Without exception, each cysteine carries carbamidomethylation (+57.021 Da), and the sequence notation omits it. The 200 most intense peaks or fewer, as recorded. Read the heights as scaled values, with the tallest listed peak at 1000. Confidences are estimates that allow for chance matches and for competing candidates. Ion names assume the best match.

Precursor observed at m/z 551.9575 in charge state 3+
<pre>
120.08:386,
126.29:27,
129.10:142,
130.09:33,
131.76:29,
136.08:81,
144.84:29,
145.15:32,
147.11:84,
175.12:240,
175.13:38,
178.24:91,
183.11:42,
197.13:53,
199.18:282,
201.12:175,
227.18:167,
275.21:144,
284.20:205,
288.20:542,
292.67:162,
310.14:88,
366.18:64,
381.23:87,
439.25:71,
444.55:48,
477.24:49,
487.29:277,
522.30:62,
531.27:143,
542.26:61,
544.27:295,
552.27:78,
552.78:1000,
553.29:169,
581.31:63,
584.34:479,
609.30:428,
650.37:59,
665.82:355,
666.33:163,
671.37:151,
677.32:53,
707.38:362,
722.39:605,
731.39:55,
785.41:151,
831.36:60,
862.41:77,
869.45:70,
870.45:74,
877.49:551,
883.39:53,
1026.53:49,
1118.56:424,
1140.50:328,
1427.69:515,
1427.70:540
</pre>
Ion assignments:
120.08 → imm. F
129.10 → y1-H2O
130.09 → y1-NH3
147.11 → y1
201.12 → a2
275.21 → y2
292.67 → y5++
310.14 → int PPN[Deamidated]
366.18 → b3
487.29 → y4
584.34 → y5
609.30 → b6
671.37 → y6
722.39 → b7
785.41 → y7
869.45 → b8
870.45 → b8 isotope
Best candidate: DLHSGVLFNSPPN[Deamidated]KK
Probability: 95%
Modifications: deamidation on N13
Elemental formula: C74H116N20O23
Theoretical neutral mass: 1652.8522 Da
Organism: Trichoplusia ni
Residues the ladder does not order: D1-H3, S4-V6, P12-N13

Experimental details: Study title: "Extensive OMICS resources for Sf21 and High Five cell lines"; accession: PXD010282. Organisms in this study: Spodoptera frugiperda and Trichoplusia ni. The sample: strain: High Five; material: cells; extract: tryptic peptides, high pH reversed-phase prefractionated; method: MaxQuant Andromeda peak list, HCD FTMS. Digestion was done with trypsin. Charge deconvolution was applied to those fragments whose charge was readable.